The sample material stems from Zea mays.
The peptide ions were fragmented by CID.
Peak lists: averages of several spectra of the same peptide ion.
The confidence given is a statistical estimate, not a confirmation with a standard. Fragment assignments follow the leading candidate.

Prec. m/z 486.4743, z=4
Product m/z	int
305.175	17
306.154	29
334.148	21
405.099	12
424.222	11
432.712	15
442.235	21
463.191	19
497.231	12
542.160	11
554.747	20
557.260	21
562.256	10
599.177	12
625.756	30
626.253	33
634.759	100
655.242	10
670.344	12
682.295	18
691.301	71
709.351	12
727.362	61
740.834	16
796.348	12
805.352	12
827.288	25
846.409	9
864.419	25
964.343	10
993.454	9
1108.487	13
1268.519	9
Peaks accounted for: y3 305.175; y4 442.235; y5 557.260; y6 670.344; y7 727.362; y8 864.419; y8++ 432.712; y9 993.454; y9++ 497.231; y10 1108.487; y10++ 554.747; y11 1268.519; y11++ 634.759; y12++ 691.301; y13++ 740.834; y14++ 805.352; b2 334.148; b3 463.191; b4 562.256; y4-H2O 424.222; y7-H2O 709.351; y8-H2O 846.409; y11-H2O++ 625.756; y11-NH3++ 626.253; y12-H2O++ 682.295; y14-H2O++ 796.348; a2 306.154; int. C(+57.02)DE 405.099; int. C(+57.02)DEH 542.160
Likeliest peptide: FWEVIC(+57.02)DEHGIDHTGK, probability 99%
Bond coverage: 12 of 15 | Residues whose order the peaks leave open: F1-W2, T14-K16